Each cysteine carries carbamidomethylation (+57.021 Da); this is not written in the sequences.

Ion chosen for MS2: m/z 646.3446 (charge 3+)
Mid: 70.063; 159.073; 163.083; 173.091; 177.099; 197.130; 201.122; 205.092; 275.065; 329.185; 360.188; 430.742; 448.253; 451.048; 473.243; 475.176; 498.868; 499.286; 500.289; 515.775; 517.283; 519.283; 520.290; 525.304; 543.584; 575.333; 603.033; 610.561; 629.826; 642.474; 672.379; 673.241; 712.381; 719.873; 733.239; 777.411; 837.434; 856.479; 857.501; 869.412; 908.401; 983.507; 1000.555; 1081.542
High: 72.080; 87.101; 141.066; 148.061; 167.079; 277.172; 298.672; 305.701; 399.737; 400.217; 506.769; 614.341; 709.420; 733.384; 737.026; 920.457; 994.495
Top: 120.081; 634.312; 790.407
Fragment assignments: y4 = 448.253, y5 +A = 519.283, y6 +D = 634.312, y7 +V = 733.384, y8 +G = 790.407, y10 +GF = 994.495, y11 +S = 1081.542, y14²⁺ +PIF = 719.873, b4 = 329.185, b5 +A = 400.217, b6 +V = 499.286, b8 +PI = 709.420, b9 +F = 856.479, b11 +SG = 1000.555, y9-NH3 = 920.457, imm P = 70.063, imm V = 72.080, imm F = 120.081
Sequences that fit: {"VGATAVPIFSGFGVDATATR": "firm, 99%"}
Mods: none; Monoisotopic mass: 1936.0054 Da; Precursor error: +3.4 ppm; Bond coverage: 12 of 19; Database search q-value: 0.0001; From protein: acetate--CoA ligase (acs, I3R539); Position in protein: 176-195; Measured neutral mass: 1936.012 Da; Stretches of unproven order: V1-T4, P7-I8, T17-R20

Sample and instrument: The analysed material came from Haloferax mediterranei ATCC 33500. The digesting enzyme was trypsin. The technique used to fragment the peptides was CID.